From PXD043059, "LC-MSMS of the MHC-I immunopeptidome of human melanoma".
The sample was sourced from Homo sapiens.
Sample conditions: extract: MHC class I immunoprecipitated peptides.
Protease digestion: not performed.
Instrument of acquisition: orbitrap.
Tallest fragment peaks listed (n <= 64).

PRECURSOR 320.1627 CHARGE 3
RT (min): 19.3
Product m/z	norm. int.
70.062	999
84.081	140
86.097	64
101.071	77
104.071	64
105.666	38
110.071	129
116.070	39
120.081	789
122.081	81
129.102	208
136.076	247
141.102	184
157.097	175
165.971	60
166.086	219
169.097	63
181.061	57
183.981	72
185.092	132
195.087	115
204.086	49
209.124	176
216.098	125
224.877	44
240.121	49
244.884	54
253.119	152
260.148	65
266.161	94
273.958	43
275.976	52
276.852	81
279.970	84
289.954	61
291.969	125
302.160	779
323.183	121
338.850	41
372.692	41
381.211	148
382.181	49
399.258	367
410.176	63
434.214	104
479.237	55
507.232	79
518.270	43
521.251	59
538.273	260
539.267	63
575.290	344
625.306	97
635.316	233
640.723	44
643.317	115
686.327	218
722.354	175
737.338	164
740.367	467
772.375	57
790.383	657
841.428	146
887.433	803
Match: APSQGHKSF (confidence 99%)
Modified residues: none; Chemical formula: C42H63N13O13; Calculated monoisotopic mass: 957.4668 Da; Bond coverage: 7 of 8; Protein match: Pleckstrin homology domain-containing family M member 1 (PLEKHM1, Q9Y4G2); Protein positions: 510-518; Species: Homo sapiens; Observed mass: 957.466 Da
Ion assignments:
mz,ion
84.08,imm(K-NH3)
101.07,imm(Q)
110.07,imm(H)
120.08,imm(F)
141.10,a2
157.10,int(PS-CO)
166.09,y1
169.10,b2
185.09,int(PS)
195.09,int(GH)
216.10,int(SQ)
253.12,y2
266.16,int(HK)
323.18,int(GHK)
381.21,y3
410.18,int(SQGH)
507.23,int(PSQGH)
518.27,y4
575.29,y5
686.33,y6-NH3
772.38,y7-H2O
790.38,y7
887.43,y8